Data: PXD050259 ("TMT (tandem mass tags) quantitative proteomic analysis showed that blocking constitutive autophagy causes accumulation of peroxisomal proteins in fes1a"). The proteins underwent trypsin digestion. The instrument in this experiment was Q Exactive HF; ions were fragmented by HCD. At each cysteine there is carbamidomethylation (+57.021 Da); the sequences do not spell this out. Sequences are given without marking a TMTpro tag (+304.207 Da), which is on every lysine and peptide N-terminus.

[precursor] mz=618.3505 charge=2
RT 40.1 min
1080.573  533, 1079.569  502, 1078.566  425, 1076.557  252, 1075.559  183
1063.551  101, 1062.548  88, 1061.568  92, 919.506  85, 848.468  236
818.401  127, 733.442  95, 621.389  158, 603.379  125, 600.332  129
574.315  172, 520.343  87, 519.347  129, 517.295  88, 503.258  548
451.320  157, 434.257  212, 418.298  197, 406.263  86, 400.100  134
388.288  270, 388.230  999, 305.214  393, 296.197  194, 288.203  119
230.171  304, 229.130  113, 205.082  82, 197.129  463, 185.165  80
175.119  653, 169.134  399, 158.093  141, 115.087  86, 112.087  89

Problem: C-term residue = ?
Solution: Arginine, i.e. R.

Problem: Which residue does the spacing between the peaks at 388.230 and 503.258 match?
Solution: The distance between the peaks is 115.028, which fits the residue mass of aspartate (D), 115.027.

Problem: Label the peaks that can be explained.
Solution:
175.12  y1
388.23  y4
503.26  y5
818.40  y8
418.30  b1
519.35  b2
733.44  b4
848.47  b5
919.51  b6
158.09  y1-NH3
229.13  y2-NH3
112.09  immonium R-NH3
305.21  tag ion

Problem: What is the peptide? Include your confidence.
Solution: LTVDDAAAR (confidence 99%)

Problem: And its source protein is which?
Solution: Protein SRC2 homolog (SRC2, O04023), residues 61 to 69; number of other genes with the same peptide: 1.

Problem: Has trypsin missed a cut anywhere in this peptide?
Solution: It has none.

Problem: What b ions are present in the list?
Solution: b1, b2, b4, b5 and b6.

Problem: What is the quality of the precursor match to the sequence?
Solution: The theoretical value, m/z 618.3494, yields a relative error of +1.8 ppm.